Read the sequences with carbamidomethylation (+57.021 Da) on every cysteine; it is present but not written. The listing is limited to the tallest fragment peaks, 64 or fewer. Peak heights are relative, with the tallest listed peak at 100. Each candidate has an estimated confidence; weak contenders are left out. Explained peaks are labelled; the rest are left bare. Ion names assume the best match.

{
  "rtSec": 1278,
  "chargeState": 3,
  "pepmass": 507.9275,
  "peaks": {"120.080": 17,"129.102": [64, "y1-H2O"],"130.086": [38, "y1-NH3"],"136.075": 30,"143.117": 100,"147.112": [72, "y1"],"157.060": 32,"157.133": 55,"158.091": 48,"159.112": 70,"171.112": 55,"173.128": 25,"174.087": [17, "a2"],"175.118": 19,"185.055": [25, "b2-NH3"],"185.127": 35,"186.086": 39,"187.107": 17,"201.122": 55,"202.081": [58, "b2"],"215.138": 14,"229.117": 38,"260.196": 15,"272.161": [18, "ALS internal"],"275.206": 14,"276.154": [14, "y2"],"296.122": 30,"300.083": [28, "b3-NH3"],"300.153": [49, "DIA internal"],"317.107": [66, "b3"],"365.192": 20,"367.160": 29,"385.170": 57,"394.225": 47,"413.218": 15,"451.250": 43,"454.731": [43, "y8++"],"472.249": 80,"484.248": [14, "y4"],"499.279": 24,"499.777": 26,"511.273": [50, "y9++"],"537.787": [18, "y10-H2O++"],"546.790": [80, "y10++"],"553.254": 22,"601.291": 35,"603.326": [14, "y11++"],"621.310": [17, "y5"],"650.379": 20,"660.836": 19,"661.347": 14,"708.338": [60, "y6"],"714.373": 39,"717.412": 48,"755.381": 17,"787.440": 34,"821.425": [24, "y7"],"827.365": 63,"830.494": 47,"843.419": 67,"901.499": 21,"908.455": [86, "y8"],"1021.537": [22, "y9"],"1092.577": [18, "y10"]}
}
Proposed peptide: SNDIALSISHAHEK
Confidence: 99%
Next best: none close
Mods: none
Precursor mass error: +1.5 ppm
Matched intensity: 37%
Bonds covered: 11 of 13
Source protein: PARP-type domain-containing protein (CELE_K07C5.3, Q21275)
Location: 247-260
Species: Caenorhabditis elegans
Observed mass: 1520.761 Da

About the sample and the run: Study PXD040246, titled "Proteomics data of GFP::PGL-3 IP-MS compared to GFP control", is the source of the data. Taxonomy: Caenorhabditis elegans. Sample conditions: material: embryos; treatment: heat stress (26 °C); extract: GFP-Trap immunoprecipitation. The proteins underwent trypsin digestion. Precursors were fragmented using HCD; instrument: Orbitrap Exploris 480.